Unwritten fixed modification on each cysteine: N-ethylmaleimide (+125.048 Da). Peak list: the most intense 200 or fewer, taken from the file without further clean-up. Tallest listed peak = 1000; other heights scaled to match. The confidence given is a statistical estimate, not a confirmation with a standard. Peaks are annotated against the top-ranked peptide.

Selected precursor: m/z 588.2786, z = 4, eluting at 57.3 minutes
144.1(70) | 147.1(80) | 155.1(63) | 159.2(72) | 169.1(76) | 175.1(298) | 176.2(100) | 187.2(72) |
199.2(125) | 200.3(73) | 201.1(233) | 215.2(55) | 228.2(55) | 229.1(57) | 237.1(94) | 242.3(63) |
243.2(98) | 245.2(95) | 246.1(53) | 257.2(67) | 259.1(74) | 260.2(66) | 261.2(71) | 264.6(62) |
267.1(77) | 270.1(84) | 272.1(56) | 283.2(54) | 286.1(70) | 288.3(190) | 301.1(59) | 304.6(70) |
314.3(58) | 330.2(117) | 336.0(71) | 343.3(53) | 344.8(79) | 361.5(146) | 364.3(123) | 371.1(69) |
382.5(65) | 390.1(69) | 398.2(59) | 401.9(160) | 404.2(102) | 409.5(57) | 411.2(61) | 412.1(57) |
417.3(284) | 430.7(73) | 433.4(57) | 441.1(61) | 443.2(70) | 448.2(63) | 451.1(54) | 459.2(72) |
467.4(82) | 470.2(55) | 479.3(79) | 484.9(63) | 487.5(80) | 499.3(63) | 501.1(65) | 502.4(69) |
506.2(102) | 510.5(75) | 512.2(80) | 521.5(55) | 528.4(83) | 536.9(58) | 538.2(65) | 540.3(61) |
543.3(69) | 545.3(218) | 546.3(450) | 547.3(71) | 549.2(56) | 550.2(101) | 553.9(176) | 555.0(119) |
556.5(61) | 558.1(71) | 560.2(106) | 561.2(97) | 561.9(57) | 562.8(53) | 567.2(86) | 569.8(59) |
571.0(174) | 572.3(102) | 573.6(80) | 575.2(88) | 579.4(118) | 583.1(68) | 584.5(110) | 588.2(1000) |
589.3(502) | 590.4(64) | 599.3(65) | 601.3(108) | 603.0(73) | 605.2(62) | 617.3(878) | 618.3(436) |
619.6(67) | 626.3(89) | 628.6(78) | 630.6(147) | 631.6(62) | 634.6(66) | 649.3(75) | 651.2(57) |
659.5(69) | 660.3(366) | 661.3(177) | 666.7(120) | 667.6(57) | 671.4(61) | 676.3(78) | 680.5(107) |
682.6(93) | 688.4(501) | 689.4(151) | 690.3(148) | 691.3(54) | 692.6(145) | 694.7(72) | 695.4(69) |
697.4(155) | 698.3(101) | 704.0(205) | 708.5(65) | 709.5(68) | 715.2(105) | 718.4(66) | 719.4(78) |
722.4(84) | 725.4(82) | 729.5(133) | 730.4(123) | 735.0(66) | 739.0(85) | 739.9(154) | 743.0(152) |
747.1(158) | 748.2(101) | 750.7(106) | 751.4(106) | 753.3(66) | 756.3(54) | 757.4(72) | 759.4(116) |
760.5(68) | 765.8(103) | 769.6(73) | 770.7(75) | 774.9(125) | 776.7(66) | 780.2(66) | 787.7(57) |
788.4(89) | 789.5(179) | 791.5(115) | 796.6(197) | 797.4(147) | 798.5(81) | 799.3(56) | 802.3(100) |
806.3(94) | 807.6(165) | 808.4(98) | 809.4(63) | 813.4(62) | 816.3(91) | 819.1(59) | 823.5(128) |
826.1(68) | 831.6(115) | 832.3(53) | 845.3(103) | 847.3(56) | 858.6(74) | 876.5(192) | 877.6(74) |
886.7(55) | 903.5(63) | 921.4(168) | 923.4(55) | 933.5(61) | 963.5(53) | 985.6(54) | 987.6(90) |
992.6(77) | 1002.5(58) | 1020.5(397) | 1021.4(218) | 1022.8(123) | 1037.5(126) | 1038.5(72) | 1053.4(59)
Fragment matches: 175.1 is y1, 288.3 is y2, 417.3 is y3, 546.3 is y4, 617.3 is y5, 688.4 is y6, 759.4 is y7, 545.3 is b5, 660.3 is b6, 921.4 is b8, 1020.5 is b9, 704.0 is b12(2+), 599.3 is y5-H2O, 398.2 is b4-H2O, 547.3 is y4 13C, 618.3 is y5 13C, 661.3 is b6 13C, 689.4 is y6 13C, 760.5 is y7 13C, 1021.4 is b9 13C
What it could be:
1) GRDSEDFNVKEEANAAAEEIR (very strong)
Precursor error: +0.8 ppm
Organism: Homo sapiens
Precursor neutral mass: 2349.085 Da
Residues the ladder does not order: G1-E5, F7-N8, K10-E12, A13-N14

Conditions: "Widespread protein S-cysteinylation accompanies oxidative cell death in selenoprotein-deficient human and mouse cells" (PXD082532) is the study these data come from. The study covers Homo sapiens and Mus musculus. The peptides result from digestion with trypsin. Spectra were acquired by HCD fragmentation; the instrument was Orbitrap Fusion Lumos. Fragment m/z values are accurate only to about 0.5.